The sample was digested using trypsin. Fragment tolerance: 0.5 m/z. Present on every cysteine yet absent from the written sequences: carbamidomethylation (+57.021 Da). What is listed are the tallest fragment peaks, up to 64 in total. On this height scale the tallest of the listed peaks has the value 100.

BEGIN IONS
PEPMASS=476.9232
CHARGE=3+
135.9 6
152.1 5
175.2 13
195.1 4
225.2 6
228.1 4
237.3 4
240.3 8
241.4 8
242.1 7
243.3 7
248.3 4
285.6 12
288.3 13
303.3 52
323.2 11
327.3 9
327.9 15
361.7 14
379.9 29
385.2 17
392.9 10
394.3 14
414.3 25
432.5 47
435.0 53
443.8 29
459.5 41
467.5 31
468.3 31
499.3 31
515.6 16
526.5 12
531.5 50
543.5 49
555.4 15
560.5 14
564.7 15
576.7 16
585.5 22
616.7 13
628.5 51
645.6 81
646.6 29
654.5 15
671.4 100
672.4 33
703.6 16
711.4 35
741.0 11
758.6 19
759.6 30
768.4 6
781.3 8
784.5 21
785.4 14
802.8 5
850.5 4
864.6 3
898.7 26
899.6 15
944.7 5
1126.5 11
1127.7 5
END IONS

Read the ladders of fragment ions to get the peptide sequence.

The precursor sits at m/z 476.9232 with charge 3+, so the neutral mass is 1427.748 Da.

y fragments, read from the C-terminus, starting with one water and one proton (19.018):
y1 175.2: +156.2 = R
y2 303.3: +128.1 = K/Q
y3 432.5: +129.2 = E
y4 531.5: +99.0 = V
y5 645.6: +114.1 = N
y6 758.6: +113.0 = L/I
Gap from the last y ion to MH+: 670.2 = a stretch that the mass alone does not identify

Starting from a proton (1.007), the b series reads from the N-terminus:
b? 543.5: +542.5 = a stretch that the mass alone does not identify
b? 671.4: +127.9 = K/Q
b? 784.5: +113.1 = L/I
b? 898.7: +114.2 = N

From these steps alone: <542.5>(K/Q)LNVE(K/Q)R. L is written for L/I.

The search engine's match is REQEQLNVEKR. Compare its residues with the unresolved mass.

542.5 Da is REQE, whose residues add up to 542.245.
Calculated mass 1427.748 Da; observed 1427.748 Da.

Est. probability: 0.99
Peak annotations: b(5) = 671.4 | y(5) = 645.6 | y(2) = 303.3 | y(4) = 531.5 | b(4) = 543.5 | y(3) = 432.5 | b(5) isotope = 672.4 | b(8)++ = 499.3 | y(6)++ = 379.9 | y(7)++ = 443.8 | y(5) isotope = 646.6 | b(7) = 898.7 | b(3) or y(3)-H2O = 414.3 | b(6) = 784.5 | y(6) = 758.6 | b(7) isotope = 899.6 | b(6) isotope = 785.4 | y(1) = 175.2 | y(5)++ = 323.2 | b(6)++ = 392.9